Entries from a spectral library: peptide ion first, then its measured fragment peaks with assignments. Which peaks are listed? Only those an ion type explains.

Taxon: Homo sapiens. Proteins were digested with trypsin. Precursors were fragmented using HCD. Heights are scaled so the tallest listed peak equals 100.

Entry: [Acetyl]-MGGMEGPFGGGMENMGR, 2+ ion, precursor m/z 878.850
104.053	3	Imm-M
120.081	5	Imm-F
175.118	8	y1
203.084	3	a2
231.079	14	b2
232.140	14	y2
260.106	7	a3
288.100	100	b3
318.111	3	GME internal
363.181	6	y3
391.146	17	a4
419.141	39	b4
477.223	10	y4
520.188	4	a5
548.183	33	b5
576.749	6	y11 2+
605.205	19	b6
605.258	3	y12 2+
606.264	8	y5
737.304	1	y6
794.326	8	y7
821.328	4	a8
849.323	3	b8
851.348	12	y8
869.840	4	precursor-H2O 2+
891.344	1	y9-NH3
906.344	1	b9
908.369	30	y9
1055.436	4	y10
1152.490	31	y11
1209.511	59	y12
1320.535	5	y13-H2O
1338.552	21	y13
1469.583	3	y14
Probability correct: 99%

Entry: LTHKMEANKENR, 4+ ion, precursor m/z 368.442
110.072	60	Imm-H
175.119	22	y1
187.144	25	a2
265.140	11	y4-NH3 2+
289.162	42	y2
366.193	23	y6 2+
418.206	62	y3
419.544	100	y10 3+
453.226	50	y11 3+
453.560	67	y11 3+ 13C
546.299	28	y4
551.772	12	y9-NH3 2+
552.273	12	y9-NH3 2+ 13C
560.284	78	y9 2+
Probability correct: 99%